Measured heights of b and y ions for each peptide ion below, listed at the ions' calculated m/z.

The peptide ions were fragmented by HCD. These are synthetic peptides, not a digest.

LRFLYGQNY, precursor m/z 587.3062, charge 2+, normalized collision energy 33
(182.081,520) (y_1)
(270.192,190) (b_2)
(296.124,290) (y_2)
(375.719,40) (b_6²⁺)
(417.261,160) (b_3)
(439.748,30) (b_7²⁺)
(496.769,20) (b_8²⁺)
(530.345,680) (b_4)
(693.408,1000) (b_5)
(750.430,490) (b_6)
(878.488,860) (b_7)
(992.531,350) (b_8)

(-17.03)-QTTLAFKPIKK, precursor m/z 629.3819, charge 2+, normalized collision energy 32
(147.113,670) (y_1)
(213.087,20) (b_2)
(275.208,390) (y_2)
(314.135,180) (b_3)
(380.758,30) (y_6²⁺)
(388.292,40) (y_3)
(427.219,920) (b_4)
(472.818,170) (y_8²⁺)
(485.345,910) (y_4)
(498.256,1000) (b_5)
(523.342,110) (y_9²⁺)
(613.440,430) (y_5)
(645.324,140) (b_6)
(760.508,770) (y_6)
(831.545,730) (y_7)
(870.472,90) (b_8)
(944.629,120) (y_8)
(983.556,120) (b_9)
(1045.677,20) (y_9)
(1111.651,140) (b_10)

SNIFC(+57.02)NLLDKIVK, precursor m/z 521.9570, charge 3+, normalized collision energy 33
(147.113,340) (y_1)
(202.082,1000) (b_2)
(246.181,170) (y_2)
(315.166,120) (b_3)
(359.265,70) (y_3)
(471.803,80) (y_8²⁺)
(487.360,160) (y_4)
(551.818,590) (y_9²⁺)
(602.387,190) (y_5)
(625.352,730) (y_10²⁺)
(681.894,260) (y_11²⁺)
(715.471,230) (y_6)
(828.555,130) (y_7)
(942.598,280) (y_8)
(1102.629,160) (y_9)

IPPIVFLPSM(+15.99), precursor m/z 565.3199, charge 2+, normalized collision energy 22
(166.053,170) (y_1)
(211.144,110) (b_2)
(253.085,70) (y_2)
(308.197,80) (b_3)
(350.138,1000) (y_3)
(421.281,40) (b_4)
(463.222,140) (y_4)
(520.349,140) (b_5)
(610.291,50) (y_5)
(667.418,260) (b_6)
(709.359,30) (y_6)
(780.502,640) (b_7)
(877.555,40) (b_8)
(919.496,90) (y_8)
(964.587,70) (b_9)
(1016.549,30) (y_9)

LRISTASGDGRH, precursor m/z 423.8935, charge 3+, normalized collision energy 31
(156.077,1000) (y_1)
(185.103,190) (y_3²⁺)
(235.658,10) (b_4²⁺)
(242.617,120) (y_4²⁺)
(270.192,130) (b_2)
(271.128,310) (y_5²⁺)
(286.182,20) (b_5²⁺)
(312.178,30) (y_2)
(314.644,520) (y_6²⁺)
(321.700,20) (b_6²⁺)
(350.162,50) (y_7²⁺)
(365.216,30) (b_7²⁺)
(369.199,610) (y_3)
(383.277,80) (b_3)
(470.309,220) (b_4)
(484.226,380) (y_4)
(541.248,750) (y_5)
(557.802,70) (b_11²⁺)
(571.356,700) (b_5)
(628.280,820) (y_6)
(642.393,580) (b_6)
(699.317,120) (y_7)
(729.425,60) (b_7)
(786.447,30) (b_8)
(800.365,10) (y_8)
(901.474,30) (b_9)

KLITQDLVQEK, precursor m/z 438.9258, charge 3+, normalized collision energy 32
(147.113,310) (y_1)
(242.186,90) (b_2)
(252.145,50) (y_4²⁺)
(276.155,310) (y_2)
(350.205,20) (b_6²⁺)
(355.270,380) (b_3)
(404.214,340) (y_3)
(406.747,80) (b_7²⁺)
(456.318,170) (b_4)
(503.282,1000) (y_4)
(584.377,100) (b_5)
(616.366,450) (y_5)
(699.404,760) (b_6)
(731.393,290) (y_6)
(812.488,70) (b_7)